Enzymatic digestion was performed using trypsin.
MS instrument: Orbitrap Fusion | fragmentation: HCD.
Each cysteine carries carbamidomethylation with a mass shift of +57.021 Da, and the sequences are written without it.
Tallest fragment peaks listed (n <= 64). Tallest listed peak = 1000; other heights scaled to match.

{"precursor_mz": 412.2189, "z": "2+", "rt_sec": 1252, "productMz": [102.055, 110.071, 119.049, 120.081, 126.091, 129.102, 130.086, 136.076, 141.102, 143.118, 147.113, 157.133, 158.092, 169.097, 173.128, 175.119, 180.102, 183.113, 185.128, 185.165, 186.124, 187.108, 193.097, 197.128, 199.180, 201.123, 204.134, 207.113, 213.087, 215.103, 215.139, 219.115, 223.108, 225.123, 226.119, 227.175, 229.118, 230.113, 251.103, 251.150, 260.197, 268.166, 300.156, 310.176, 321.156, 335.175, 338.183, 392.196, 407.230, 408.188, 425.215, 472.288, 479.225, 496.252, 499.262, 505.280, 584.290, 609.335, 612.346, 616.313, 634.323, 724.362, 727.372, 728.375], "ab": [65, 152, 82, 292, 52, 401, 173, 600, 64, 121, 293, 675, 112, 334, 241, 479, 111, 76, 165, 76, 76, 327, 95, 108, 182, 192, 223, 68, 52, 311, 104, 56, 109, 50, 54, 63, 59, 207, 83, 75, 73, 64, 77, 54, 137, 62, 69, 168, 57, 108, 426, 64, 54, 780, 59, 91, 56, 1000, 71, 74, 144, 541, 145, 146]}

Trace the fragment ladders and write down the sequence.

Since the precursor at m/z 412.2189 has charge 2+, its neutral mass is 822.423 Da.

y series | from C-terminus | start H2O + H+ (19.018):
y1 175.119: +156.101 = R
y2 338.183: +163.064 = Y
y3 425.215: +87.032 = S
y4 496.252: +71.037 = A
y5 609.335: +113.083 = L/I
y6 724.362: +115.027 = D
Gap between the last y ion and the whole peptide (MH+): 99.07 = V

Matched to VDLASYR, 822.424 Da calc. Telling L from I takes more than these masses.

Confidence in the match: 99%
Identified fragments: 136.076 (imm Y), 157.133 (internal-LA-CO), 158.092 (y1-NH3), 175.119 (y1), 185.128 (internal-LA), 187.108 (a2), 201.123 (internal-DL-CO), 215.103 (b2), 223.108 (internal-SY-CO), 229.118 (internal-DL), 251.103 (internal-SY), 300.156 (internal-DLA), 310.176 (b3-H2O), 321.156 (y2-NH3), 338.183 (y2), 408.188 (y3-NH3), 425.215 (y3), 479.225 (y4-NH3), 496.252 (y4), 609.335 (y5), 724.362 (y6)